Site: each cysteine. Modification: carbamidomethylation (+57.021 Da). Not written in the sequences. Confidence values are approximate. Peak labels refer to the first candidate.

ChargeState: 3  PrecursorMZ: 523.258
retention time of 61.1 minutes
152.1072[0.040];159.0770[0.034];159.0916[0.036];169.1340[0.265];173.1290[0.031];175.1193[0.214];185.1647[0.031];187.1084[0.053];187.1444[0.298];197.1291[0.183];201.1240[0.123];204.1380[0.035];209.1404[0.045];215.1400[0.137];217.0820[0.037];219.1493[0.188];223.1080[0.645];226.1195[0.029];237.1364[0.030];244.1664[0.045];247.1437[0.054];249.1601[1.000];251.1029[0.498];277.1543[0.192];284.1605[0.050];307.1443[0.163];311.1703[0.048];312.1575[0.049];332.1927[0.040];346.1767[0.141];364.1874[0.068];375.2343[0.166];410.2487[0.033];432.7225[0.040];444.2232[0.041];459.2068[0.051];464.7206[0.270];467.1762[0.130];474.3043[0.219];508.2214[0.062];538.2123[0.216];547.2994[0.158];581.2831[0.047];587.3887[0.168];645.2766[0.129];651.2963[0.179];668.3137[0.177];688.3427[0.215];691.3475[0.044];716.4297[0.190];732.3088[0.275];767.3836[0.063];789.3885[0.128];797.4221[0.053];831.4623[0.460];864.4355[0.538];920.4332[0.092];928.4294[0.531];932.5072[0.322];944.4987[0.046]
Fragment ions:
175.1193: y1
508.2214: y4
645.2766: y5
732.3088: y6
928.4294: y8
464.7206: y8²⁺
277.1543: b2
364.1874: b3
444.2232: y4-CH4SO
581.2831: y5-CH4SO
668.3137: y6-CH4SO
767.3836: y7-CH4SO
864.4355: y8-CH4SO
432.7225: y8-CH4SO²⁺
346.1767: b3-H2O
249.1601: a2
284.1605: internal-PVS
Best hit: YLSYLPVSHGM(+15.99)ER, probability 0.99
PTMs: oxidation on M11; Calculated mass: 1566.7501 Da; Explained intensity: 39%; Precursor neutral mass: 1566.752 Da; Residues the ladder does not order: Y1-L2, Y4-L5, P6-V7, G10-E12

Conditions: Protein cleavage by trypsin. Tandem mass spectra were obtained on Q Exactive.